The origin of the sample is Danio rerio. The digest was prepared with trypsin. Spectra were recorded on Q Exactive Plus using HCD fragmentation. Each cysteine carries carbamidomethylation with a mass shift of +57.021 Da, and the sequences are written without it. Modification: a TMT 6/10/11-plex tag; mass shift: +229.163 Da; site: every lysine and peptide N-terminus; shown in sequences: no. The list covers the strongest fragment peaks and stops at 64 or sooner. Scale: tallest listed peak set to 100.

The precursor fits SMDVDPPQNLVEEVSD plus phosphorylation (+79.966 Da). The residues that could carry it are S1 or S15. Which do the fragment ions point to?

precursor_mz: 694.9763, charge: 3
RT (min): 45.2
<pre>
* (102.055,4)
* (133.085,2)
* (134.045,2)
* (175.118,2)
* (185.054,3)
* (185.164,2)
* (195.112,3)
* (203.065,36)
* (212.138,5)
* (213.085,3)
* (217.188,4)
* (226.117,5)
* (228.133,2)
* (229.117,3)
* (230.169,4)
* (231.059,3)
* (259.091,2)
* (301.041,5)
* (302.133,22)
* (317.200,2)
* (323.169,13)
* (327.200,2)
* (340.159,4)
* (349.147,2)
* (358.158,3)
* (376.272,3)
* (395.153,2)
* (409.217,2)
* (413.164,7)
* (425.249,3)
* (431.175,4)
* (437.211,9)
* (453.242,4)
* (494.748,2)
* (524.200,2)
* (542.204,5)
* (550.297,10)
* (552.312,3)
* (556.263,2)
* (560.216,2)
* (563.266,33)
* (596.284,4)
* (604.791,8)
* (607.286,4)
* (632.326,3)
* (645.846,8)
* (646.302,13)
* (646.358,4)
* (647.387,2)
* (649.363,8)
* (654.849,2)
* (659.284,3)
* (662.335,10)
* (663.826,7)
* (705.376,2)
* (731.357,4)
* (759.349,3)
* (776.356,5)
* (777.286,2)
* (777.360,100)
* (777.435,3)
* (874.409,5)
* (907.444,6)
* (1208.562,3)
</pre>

Localization to S15 is in line with b3 at 563.266, b4 at 662.335 and b5 at 777.360; localization to S1 is not. Site: S15. Peptide: SMDVDPPQNLVEEVS[Phospho]D.

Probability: 99%
Interpreted peaks: 134.045 -> y1; 301.041 -> y2; 317.200 -> b1; 563.266 -> b3; 662.335 -> b4; 777.360 -> b5; 874.409 -> b6; 203.065 -> y2-98; 302.133 -> y3-98; 431.175 -> y4-98; 560.216 -> y5-98; 659.284 -> y6-98; 1208.562 -> y11-98; 759.349 -> b5-18; 195.112 -> int PP; 213.085 -> int DP; 226.117 -> int PQ; 228.133 -> int NL; 229.117 -> int VE; 259.091 -> int EE; 323.169 -> int PPQ; 327.200 -> int NLV; 340.159 -> int PQN; 358.158 -> int VEE; 437.211 -> int PPQN; 453.242 -> int PQNL; 550.297 -> int PPQNL; 552.312 -> int PQNLV; 649.363 -> int PPQNLV; 102.055 -> immonium E; 230.169 -> intact tag